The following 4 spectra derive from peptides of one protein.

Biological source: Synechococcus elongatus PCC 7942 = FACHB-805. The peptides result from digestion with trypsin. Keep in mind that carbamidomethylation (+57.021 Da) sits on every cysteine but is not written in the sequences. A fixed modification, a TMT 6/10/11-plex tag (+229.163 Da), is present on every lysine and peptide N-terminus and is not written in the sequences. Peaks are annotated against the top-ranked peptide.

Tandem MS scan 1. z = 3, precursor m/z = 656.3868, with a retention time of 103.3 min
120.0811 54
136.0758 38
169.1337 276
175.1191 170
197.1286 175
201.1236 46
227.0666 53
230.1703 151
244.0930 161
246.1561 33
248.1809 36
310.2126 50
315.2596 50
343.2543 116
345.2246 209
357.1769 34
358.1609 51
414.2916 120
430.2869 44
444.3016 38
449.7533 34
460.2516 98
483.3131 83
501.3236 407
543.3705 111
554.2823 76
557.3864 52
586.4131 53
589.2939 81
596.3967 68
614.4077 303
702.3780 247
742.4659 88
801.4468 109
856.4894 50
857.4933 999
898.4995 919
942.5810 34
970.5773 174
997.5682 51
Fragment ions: 169.1337 [int VP-CO]; 175.1191 [y1]; 197.1286 [int VP]; 201.1236 [int SI]; 230.1703 [whole tag]; 244.0930 [int QD]; 246.1561 [y2]; 310.2126 [int LVP]; 315.2596 [a1]; 343.2543 [b1]; 345.2246 [y3]; 357.1769 [int IQD]; 358.1609 [int LED]; 414.2916 [b2]; 449.7533 [y8^2]; 460.2516 [y4]; 483.3131 [b3-H2O]; 501.3236 [b3]; 554.2823 [int PVLED]; 586.4131 [a4]; 589.2939 [y5]; 596.3967 [b4-H2O]; 614.4077 [b4]; 702.3780 [y6]; 742.4659 [b5]; 801.4468 [y7]; 857.4933 [b6]; 898.4995 [y8]; 942.5810 [a7]; 970.5773 [b7]; 997.5682 [y9]
Assignment: IASIQDLVPVLEDVAR
P(correct): 99%

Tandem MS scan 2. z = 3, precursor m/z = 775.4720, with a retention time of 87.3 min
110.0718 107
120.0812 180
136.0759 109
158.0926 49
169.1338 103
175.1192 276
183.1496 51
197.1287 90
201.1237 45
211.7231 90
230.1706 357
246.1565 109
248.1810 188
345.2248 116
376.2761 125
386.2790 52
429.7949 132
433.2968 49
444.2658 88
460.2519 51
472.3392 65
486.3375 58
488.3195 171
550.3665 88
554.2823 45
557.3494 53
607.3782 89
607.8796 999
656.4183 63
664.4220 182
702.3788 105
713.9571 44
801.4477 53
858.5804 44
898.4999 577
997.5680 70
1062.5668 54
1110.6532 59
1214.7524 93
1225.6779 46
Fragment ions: 158.0926 [y1-NH3]; 169.1338 [int VP-CO]; 175.1192 [y1]; 197.1287 [int VP]; 201.1237 [int SI]; 230.1706 [whole tag]; 246.1565 [y2]; 345.2248 [y3]; 386.2790 [b3^2]; 429.7949 [b4^2]; 460.2519 [y4]; 486.3375 [b5^2]; 550.3665 [b6^2]; 554.2823 [int PVLED]; 607.8796 [b7^2]; 664.4220 [b8^2]; 702.3788 [y6]; 713.9571 [b9^2]; 801.4477 [y7]; 858.5804 [b4]; 898.4999 [y8]; 997.5680 [y9]; 1110.6532 [y10]; 1214.7524 [b7]; 1225.6779 [y11]
Assignment: KIASIQDLVPVLEDVAR
P(correct): 99%

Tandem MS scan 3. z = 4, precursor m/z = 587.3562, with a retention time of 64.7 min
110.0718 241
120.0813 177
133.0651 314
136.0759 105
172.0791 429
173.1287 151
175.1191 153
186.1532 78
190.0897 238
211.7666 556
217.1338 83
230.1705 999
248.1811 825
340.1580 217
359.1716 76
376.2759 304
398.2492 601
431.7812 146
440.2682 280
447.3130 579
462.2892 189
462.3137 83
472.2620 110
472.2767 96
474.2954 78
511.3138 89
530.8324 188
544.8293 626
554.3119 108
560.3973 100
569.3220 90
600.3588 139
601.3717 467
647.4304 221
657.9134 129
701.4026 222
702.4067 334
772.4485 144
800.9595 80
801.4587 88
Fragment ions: 120.0813 [immonium F]; 230.1705 [whole tag]; 376.2759 [y1]; 431.7812 [b4^2]; 447.3130 [y2]; 544.8293 [b6^2]; 560.3973 [y3]; 601.3717 [b7^2]; 647.4304 [y4]; 657.9134 [b8^2]; 772.4485 [b10^2]; 800.9595 [b11^2]; 801.4587 [b11^2+i]
Assignment: KFGAPEIINDGVSIAK
P(correct): 99%

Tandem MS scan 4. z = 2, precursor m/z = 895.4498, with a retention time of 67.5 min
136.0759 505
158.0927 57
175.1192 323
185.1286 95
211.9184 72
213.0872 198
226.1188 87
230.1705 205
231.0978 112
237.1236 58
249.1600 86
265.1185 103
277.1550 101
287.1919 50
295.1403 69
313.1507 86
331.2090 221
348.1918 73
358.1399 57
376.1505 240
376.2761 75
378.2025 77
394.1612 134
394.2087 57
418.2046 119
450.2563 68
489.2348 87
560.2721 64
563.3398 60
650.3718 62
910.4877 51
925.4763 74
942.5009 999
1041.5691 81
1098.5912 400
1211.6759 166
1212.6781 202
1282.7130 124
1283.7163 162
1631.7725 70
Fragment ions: 136.0759 [immonium Y]; 158.0927 [y1-NH3]; 175.1192 [y1]; 230.1705 [whole tag]; 287.1919 [b1]; 348.1918 [int FVT]; 418.2046 [y3]; 450.2563 [b2]; 563.3398 [b3]; 650.3718 [b4]; 910.4877 [b6]
Assignment: GYLSPYFVTDQDR
P(correct): 99%

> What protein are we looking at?
Chaperonin GroEL 2 (groEL2, Q5N3T6, Synechococcus sp.).

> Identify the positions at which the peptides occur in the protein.
KFGAPEIINDGVSIAK (42-57), GYLSPYFVTDQDR (197-209), KIASIQDLVPVLEDVAR (225-241), IASIQDLVPVLEDVAR (226-241).

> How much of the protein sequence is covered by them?
Coverage by residue: 46 of 555 (8%).